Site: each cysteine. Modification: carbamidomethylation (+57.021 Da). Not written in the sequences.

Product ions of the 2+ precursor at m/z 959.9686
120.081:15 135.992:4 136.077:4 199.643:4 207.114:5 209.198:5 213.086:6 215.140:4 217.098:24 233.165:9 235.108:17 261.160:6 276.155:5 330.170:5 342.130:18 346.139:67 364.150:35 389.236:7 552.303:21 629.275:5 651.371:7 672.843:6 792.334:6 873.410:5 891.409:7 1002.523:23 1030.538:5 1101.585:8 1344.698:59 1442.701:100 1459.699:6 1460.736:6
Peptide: FSELPDEVTSYVYLEK (confidence 0.99)
Mods: none
Error: -1.1 ppm
Bonds covered: 9 of 15
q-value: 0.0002
Measured neutral mass: 1917.923 Da
Order taken from the database: F1-S2, P5-E7, T9-Y11, E15-K16
Peak annotations:
  276.16 y2
  389.24 y3
  552.30 y4
  651.37 y5
  1002.52 y8
  1101.59 y9
  1442.70 y12
  235.11 b2
  364.15 b3
  217.10 b2-H2O
  346.14 b3-H2O
  207.11 a2
  213.09 int PD
  342.13 int PDE
  629.28 int PDEVTS
  120.08 imm F
  136.08 imm Y

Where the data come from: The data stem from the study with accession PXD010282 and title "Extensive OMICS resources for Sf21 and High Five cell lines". Organisms in this study: Spodoptera frugiperda and Trichoplusia ni. Experimental condition: strain: High Five; material: cells; extract: tryptic peptides, high pH reversed-phase prefractionated; method: MaxQuant Andromeda peak list, HCD FTMS. The enzyme used for digestion was trypsin. Where isotope peaks gave a fragment's charge, it was converted to its singly charged m/z.